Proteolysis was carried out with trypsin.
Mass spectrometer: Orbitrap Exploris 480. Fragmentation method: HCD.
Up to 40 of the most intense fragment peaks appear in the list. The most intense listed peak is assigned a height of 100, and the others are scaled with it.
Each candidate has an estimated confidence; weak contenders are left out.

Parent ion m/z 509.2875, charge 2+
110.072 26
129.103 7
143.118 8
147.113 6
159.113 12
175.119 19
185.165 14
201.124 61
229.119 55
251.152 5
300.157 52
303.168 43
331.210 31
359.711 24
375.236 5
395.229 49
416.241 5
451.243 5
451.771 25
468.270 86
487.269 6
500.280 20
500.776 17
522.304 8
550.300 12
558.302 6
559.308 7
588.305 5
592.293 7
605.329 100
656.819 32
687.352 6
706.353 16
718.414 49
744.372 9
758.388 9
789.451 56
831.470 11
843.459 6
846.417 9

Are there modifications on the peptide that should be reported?
No, nothing to report.

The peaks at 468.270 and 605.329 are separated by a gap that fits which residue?
A residue mass of 137.059, that of histidine (H), matches the observed gap of 137.059.

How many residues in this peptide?
Residue count: 9.

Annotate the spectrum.
y(1)	175.119
y(3)	331.210
y(4)	468.270
y(5)	605.329
y(5)^2	303.168
y(6)	718.414
y(6)^2	359.711
y(7)	789.451
y(7)^2	395.229
y(8)^2	451.771
b(2)	229.119
b(3)	300.157
b(5)	550.300
y(4)-NH3	451.243
y(5)-NH3	588.305
a(2)	201.124
a(5)	522.304
precursor-H2O^2	500.280
precursor-NH3^2	500.776
int(LH)	251.152
H immonium	110.072

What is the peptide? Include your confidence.
DLALHHGVR
How sure: 0.99
Also possible: none

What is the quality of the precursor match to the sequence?
theoretical_mz=509.2831; error=+8.7 ppm.

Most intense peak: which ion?
m/z 605.329 is due to y(5), that is, the last 5 residues (HHGVR), charge 1+.

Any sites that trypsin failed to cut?
Missed sites: 0.

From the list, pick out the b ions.
b2, b3 and b5.